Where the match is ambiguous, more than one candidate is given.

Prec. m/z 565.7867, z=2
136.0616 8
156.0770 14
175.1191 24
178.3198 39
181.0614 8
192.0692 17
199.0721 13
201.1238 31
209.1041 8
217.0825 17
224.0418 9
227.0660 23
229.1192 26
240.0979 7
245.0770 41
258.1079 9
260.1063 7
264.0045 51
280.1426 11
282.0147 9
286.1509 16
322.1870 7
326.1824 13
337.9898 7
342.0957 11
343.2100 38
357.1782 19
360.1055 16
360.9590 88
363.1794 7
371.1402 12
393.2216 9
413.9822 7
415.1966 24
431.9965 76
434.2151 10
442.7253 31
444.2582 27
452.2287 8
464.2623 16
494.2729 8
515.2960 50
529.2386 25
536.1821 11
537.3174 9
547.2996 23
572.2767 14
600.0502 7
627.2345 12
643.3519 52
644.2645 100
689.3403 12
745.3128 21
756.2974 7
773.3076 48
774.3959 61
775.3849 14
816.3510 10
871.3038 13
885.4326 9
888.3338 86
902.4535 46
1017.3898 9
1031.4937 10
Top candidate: VEQMQATPAR
Confidence: confident
Formula: C46H79N15O16S; Calculated mass: 1129.5550 Da; Explained intensity: 30%; Bond coverage: 8 of 9; Measured neutral mass: 1129.559 Da
Fragment ions:
  175.1191 y1
  201.1238 a2
  229.1192 b2
  326.1824 y3-17
  343.2100 y3
  357.1782 b3
  442.7253 y8-18^2
  444.2582 y4
  515.2960 y5
  643.3519 y6
  774.3959 y7
  885.4326 y8-17
  902.4535 y8
  1031.4937 y9

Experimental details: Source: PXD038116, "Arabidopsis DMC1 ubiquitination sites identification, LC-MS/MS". The sample: organism: Arabidopsis thaliana; material: recombinant DMC1 protein purified from Escherichia coli; treatment: in vitro ubiquitination assay. Protein cleavage by trypsin. The peptides were measured on Orbitrap Fusion Lumos.